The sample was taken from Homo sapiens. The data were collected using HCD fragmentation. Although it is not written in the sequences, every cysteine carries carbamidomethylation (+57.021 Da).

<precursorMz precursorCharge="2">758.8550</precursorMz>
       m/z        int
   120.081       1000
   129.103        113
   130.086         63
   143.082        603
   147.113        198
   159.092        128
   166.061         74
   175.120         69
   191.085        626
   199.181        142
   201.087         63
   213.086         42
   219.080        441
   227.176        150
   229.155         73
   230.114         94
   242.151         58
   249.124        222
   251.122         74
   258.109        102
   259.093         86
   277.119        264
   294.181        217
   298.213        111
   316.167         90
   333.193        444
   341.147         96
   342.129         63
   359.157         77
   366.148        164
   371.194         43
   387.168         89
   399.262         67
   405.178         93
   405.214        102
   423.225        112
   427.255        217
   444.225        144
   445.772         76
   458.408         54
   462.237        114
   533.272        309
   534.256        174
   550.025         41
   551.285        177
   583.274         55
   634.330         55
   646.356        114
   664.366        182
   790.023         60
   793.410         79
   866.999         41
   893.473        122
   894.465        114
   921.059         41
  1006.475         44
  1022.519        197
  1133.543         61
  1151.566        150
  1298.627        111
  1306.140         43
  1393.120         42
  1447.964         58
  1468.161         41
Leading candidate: SMFEQ[+0.9840]TQIQEFK (uncertain); else SMFEQTQ[+0.9840]IQEFK (uncertain)
The fragments leave the site open.
Peak annotations (best match): immonium F (120.081); y1-H2O (129.103); y1-NH3 (130.086); y1 (147.113); a2 (191.085); b2 (219.080); internal TQ (230.114); internal QI (242.151); internal FE-CO (249.124); internal QE (258.109); internal EQ[+0.9840] (259.093); internal FE (277.119); y2 (294.181); internal Q[+0.9840]TQ-H2O (341.147); internal Q[+0.9840]TQ (359.157); b3 (366.148); internal IQE (371.194); internal QEF-H2O (387.168); internal QEF (405.178); y3-H2O (405.214); y3 (423.225); y4-H2O (533.272); y4-NH3 (534.256); y4 (551.285); y5-H2O (646.356); y5 (664.366); y7 (893.473); y8 (1022.519); y9-H2O (1133.543); y9 (1151.566); y10 (1298.627)